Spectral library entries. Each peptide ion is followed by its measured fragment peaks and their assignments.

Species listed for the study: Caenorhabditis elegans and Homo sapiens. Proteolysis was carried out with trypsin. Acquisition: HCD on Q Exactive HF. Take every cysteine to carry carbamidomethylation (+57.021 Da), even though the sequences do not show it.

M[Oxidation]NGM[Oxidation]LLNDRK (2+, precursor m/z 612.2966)
86.096 : 19 imm(L/I)
101.071 : 14
110.071 : 19
112.050 : 9
124.610 : 6
127.086 : 8
129.102 : 24 y1-H2O
130.086 : 16 y1-NH3
136.076 : 7
141.102 : 9
147.113 : 31 y1
152.056 : 9
169.097 : 16
175.118 : 14
181.059 : 10
186.123 : 100
196.643 : 5
198.086 : 15 b2-CH4SO
214.118 : 40
217.064 : 18
224.157 : 8
245.058 : 6 b2-NH3
251.150 : 19
252.153 : 21
255.108 : 5 b3-CH4SO
262.085 : 22 b2
285.157 : 10
293.125 : 6
303.213 : 21 y2
303.664 : 8
319.107 : 16 b3
347.227 : 16
357.074 : 8
360.268 : 14
364.234 : 7
365.236 : 16
377.179 : 5
412.211 : 7
418.238 : 9 y3
464.303 : 12
465.309 : 17
498.198 : 6
515.261 : 10 y4-NH3
517.267 : 8
532.281 : 26 y4
539.784 : 8
548.303 : 8
548.797 : 7
580.299 : 11 precursor-CH4SO++
580.793 : 11
630.350 : 6
645.368 : 31 y5
758.449 : 21 y6
763.339 : 7
784.395 : 7
841.486 : 9 y7-CH4SO
876.424 : 6
883.465 : 10
884.426 : 7
898.514 : 18 y8-CH4SO
947.464 : 30
948.454 : 5
962.510 : 6 y8
1011.457 : 16
Est. probability: 0.99

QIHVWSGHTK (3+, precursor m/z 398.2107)
84.044 : 11 imm(Q-NH3)
84.081 : 31 imm(K-NH3)
86.096 : 100 imm(L/I)
110.071 : 75 imm(H)
117.066 : 13 internal SG-CO
120.081 : 21
127.086 : 10
128.070 : 10
129.066 : 4
129.102 : 26 y1-H2O
130.065 : 23
130.086 : 14 y1-NH3
132.080 : 3
136.076 : 4
142.123 : 9
145.061 : 13 internal SG
147.113 : 25 y1
155.081 : 4
159.091 : 28 imm(W)
167.093 : 4 internal GH-CO
175.118 : 7
187.086 : 4
187.144 : 13
195.088 : 7 internal GH
196.144 : 6
197.128 : 12
209.140 : 8 internal HV-CO
215.139 : 6
217.134 : 6
224.138 : 9 b2-H2O
233.128 : 9
237.135 : 7 internal HV
239.114 : 7 internal HT
245.128 : 5
248.161 : 10 y2
251.150 : 6 internal IH
258.146 : 5
261.122 : 6
276.156 : 6
282.120 : 7 internal SGH
303.632 : 4
310.174 : 6
334.185 : 7
361.198 : 16 b3-H2O
362.181 : 29 b3-NH3
367.207 : 5 y3-H2O
374.170 : 4
379.208 : 5 b3
383.166 : 5 internal SGHT
385.219 : 5 y3
387.187 : 5
407.229 : 31
433.257 : 5
442.241 : 7 y4
461.249 : 8 b4-NH3
511.258 : 5 y5-H2O
529.270 : 16 y5
552.265 : 9
579.276 : 5
585.298 : 4
649.319 : 8
680.323 : 17
697.341 : 6 y6-H2O
715.348 : 9 y6
Est. probability: 0.99

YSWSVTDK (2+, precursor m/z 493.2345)
70.065 : 9
72.081 : 10 imm(V)
74.060 : 2 imm(T)
84.044 : 2
84.081 : 6 imm(K-NH3)
86.096 : 10
87.055 : 1
91.054 : 3
102.054 : 1
102.091 : 2
110.071 : 8
119.049 : 4
120.081 : 3
129.102 : 8 y1-H2O
130.065 : 4
130.086 : 4 y1-NH3
132.081 : 2
134.027 : 3
136.075 : 100 imm(Y)
136.107 : 1
147.112 : 10 y1
157.133 : 2
159.091 : 24 imm(W)
159.113 : 3 internal SV-CO
166.060 : 1
170.060 : 2
175.086 : 2
175.118 : 1
178.086 : 11
187.087 : 2
187.107 : 6 internal SV
188.071 : 1
201.123 : 1 internal VT
213.033 : 3
221.294 : 1
223.107 : 24 a2
223.156 : 1
225.098 : 1
226.119 : 1
233.092 : 1 b2-H2O
244.131 : 1 y2-H2O
246.124 : 3 internal SW-CO
251.103 : 7 b2
251.149 : 4
256.107 : 3 internal SW-H2O
262.139 : 6 y2
272.170 : 1
274.118 : 6 internal SW
303.627 : 1
303.669 : 2
343.141 : 2 internal SWS-H2O
345.175 : 1 y3-H2O
355.176 : 2
361.152 : 1 internal SWS
363.187 : 15 y3
371.203 : 2
403.184 : 1 internal SVTD
414.217 : 2
442.206 : 2
462.257 : 4 y4
549.287 : 13 y5
702.375 : 2
735.365 : 8 y6
822.400 : 5 y7
Est. probability: 0.99

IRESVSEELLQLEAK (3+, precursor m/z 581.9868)
120.081 : 44
129.102 : 53 y1-H2O
130.050 : 9
130.086 : 27 y1-NH3
131.081 : 10
136.076 : 36
143.118 : 13
147.112 : 46 y1
158.092 : 11
159.091 : 10
169.096 : 12 internal SV-H2O
171.076 : 10
173.129 : 10
175.119 : 24
187.108 : 18 internal SV
189.086 : 11 internal ES-CO
197.128 : 21
199.180 : 13
200.140 : 10 y2-H2O
201.124 : 32 y2-NH3
215.139 : 13 internal EL-CO
217.081 : 26 internal ES
218.150 : 51 y2
225.123 : 10 internal EL-H2O
233.128 : 12
241.083 : 13
242.149 : 37 internal LQ
243.133 : 14 internal EL
248.160 : 23
271.177 : 13
283.144 : 13
303.634 : 33
303.677 : 11
305.160 : 11
311.137 : 13
329.182 : 19 y3-H2O
334.154 : 11
347.192 : 21 y3
355.236 : 11 internal LLQ
371.188 : 9
434.239 : 10
460.277 : 45 y4
486.268 : 21 b4
521.227 : 17
557.338 : 26 a5
564.281 : 10
570.324 : 17 y5-H2O
571.308 : 28 y5-NH3
585.334 : 31 b5
588.336 : 45 y5
654.353 : 18 b6-H2O
672.366 : 24 b6
701.418 : 65 y6
747.415 : 10
761.305 : 10
773.409 : 16 a7
801.413 : 50 b7
814.499 : 23 y7
902.459 : 28 a8
930.452 : 100 b8
943.543 : 10 y8
947.530 : 11
1043.536 : 30 b9
1555.250 : 10
Est. probability: 0.99

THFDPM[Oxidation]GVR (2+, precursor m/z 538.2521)
84.044 : 7
84.081 : 20
86.096 : 27
101.071 : 7
110.071 : 59 imm(H)
115.087 : 5
120.081 : 7 imm(F)
122.071 : 6
129.102 : 21
130.086 : 9
136.075 : 4
138.066 : 5
147.112 : 19
150.066 : 5
166.061 : 23
167.093 : 33
173.128 : 6
175.119 : 23 y1
178.060 : 6
181.110 : 10
185.056 : 9
192.076 : 16
195.087 : 51
201.123 : 5
204.077 : 7
208.108 : 9
209.103 : 97
211.119 : 14 a2
221.102 : 11 b2-H2O
222.087 : 23
225.099 : 9
226.119 : 11
239.113 : 100 b2
246.155 : 7
253.093 : 4
257.139 : 6
260.197 : 6
262.140 : 7
277.155 : 4
278.124 : 27
278.158 : 7
285.135 : 7
296.135 : 37
303.641 : 8
348.166 : 5
386.180 : 13 b3
391.209 : 19
400.160 : 6 internal HFD
408.233 : 4
409.218 : 9
426.246 : 6
466.242 : 6
473.292 : 11
501.207 : 9 b4
509.282 : 5
511.298 : 79 y5-CH4SO
519.265 : 8
522.222 : 5
575.296 : 48 y5
621.289 : 7
626.325 : 11 y6-CH4SO
690.327 : 8 y6
773.393 : 26 y7-CH4SO
837.388 : 17 y7
Est. probability: 0.99